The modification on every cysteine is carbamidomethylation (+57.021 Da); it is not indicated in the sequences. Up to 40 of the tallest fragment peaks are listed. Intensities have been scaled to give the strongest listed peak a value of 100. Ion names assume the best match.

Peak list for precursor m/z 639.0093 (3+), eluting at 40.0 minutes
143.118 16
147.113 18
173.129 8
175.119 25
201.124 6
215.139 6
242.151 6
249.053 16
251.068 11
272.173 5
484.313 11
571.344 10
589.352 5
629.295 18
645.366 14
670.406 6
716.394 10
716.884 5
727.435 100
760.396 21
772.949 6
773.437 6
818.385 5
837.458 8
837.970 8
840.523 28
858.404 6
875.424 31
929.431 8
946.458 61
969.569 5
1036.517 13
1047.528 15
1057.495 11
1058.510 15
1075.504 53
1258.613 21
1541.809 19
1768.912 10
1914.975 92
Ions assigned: y1 +K at 147.113; y5 at 645.366; y6 +D at 760.396; y7 +D at 875.424; y8 +A at 946.458; y9 +E at 1075.504; b4 at 484.313; b5 +S at 571.344; b6 +V at 670.406; b7 +G at 727.435; b8 +I at 840.523; b9 +E at 969.569; b16 at 1768.912; y7-NH3 at 858.404; y8-NH3 at 929.431; y9-H2O at 1057.495
Call: K[Methyl]ILDSVGIEADDDRLNK - 0.90
Chemical formula: C81H139N23O30 | Calculated monoisotopic mass: 1914.0058 Da | Precursor error: +0.1 ppm | Share of listed intensity explained: 53% | Backbone bonds with an ion: 10 of 16 | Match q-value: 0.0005 | Protein match: Large ribosomal subunit protein P2 (RPLP2, P05387) | Protein positions: 25-41 | Observed mass: 1914.006 Da | Stretches of unproven order: K1-D4, D13-N16

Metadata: The sample was taken from Homo sapiens. Experimental condition: material: laser-microdissected glomeruli (FFPE kidney biopsy); clinical group: C3 glomerulonephritis. Enzyme used for proteolysis: trypsin.